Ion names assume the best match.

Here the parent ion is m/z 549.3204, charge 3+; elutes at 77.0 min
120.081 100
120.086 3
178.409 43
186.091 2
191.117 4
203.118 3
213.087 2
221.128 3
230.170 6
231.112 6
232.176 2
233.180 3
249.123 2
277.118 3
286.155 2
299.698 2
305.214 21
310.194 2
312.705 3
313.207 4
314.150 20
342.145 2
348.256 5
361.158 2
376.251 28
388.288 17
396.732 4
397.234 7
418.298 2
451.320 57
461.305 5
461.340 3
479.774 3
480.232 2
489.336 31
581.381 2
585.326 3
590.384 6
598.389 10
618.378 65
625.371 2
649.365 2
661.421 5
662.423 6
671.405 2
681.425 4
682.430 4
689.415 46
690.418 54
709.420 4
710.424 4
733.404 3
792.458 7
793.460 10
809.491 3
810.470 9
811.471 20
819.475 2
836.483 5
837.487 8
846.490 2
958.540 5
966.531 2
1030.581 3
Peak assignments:
immonium F: 120.081
b_3: 618.378
y_1: 451.320
b_4: 689.415
b_2: 489.336
b_1: 376.251
tag ion: 305.214
y_2: 598.389
y_4: 810.470
y_4-H2O: 792.458
internal-T[Dehydrated]F: 231.112
a_3: 590.384
a_4: 661.421
a_1: 348.256
b_5: 836.483
y_4-H2O²⁺: 396.732
y_3: 681.425
internal-T[Dehydrated]F-CO: 203.118
internal-FE: 277.118
a_2: 461.340
y_2²⁺: 299.698
internal-FE-CO: 249.123
internal-ET[Dehydrated]: 213.087
b_4-H2O: 671.405
Candidate sequences:
* [TMTpro]-ALEAFET[Dehydrated]FK[TMTpro] 80%
* [TMTpro]-ALEAFE[Dehydrated]TFK[TMTpro] 10%
Organism: Homo sapiens; Precursor neutral mass: 1644.939 Da

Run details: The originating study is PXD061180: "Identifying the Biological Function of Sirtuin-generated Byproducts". The biological source of the sample is Homo sapiens. Conditions of this sample: strain: HCT116; material: cell lysate; extract: soluble fraction after 48-58 °C heat gradient; multiplexed treatments: water control, O-acetyl-ADP-ribose, ADP-ribose, nicotinamide, NAD, AMP (1 mM each). Cleavage enzyme: trypsin. The peptide ions were fragmented by HCD; the mass spectrometer was Orbitrap Fusion Lumos.